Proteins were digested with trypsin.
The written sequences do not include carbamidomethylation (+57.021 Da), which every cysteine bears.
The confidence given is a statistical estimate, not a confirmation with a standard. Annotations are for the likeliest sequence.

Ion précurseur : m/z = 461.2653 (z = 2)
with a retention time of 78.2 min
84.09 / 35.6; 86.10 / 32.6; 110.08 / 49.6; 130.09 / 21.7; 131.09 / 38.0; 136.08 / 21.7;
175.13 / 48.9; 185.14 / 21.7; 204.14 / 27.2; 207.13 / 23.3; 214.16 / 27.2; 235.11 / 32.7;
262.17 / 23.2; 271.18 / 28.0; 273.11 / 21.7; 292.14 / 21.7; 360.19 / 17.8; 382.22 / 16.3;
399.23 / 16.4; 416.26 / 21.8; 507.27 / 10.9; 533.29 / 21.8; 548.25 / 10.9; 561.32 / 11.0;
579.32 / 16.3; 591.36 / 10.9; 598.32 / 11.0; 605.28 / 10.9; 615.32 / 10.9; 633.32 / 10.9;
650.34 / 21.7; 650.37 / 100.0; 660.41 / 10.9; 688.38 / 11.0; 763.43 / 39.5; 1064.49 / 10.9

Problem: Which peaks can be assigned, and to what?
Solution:
  416.26 y3 +QLR
  579.32 y4 +Y
  650.37 y5 +A
  763.43 y6 +L
  399.23 y3-NH3
  561.32 y4-H2O

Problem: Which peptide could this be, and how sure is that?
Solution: SALAYQLR (near certain, 98%)

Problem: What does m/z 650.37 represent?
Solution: m/z 650.37 = y5; the last 5 residues (AYQLR), charge 1+.

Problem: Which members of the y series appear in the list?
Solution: y3, y4, y5 and y6.

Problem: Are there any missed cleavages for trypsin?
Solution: The peptide contains none.

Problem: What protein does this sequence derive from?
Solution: Aminotransferase class V-fold PLP-dependent enzyme (C2842_02090, A0AAC8SAM0, Helicobacter pylori), residues 306 to 313 (other genes whose proteins hold it: 34).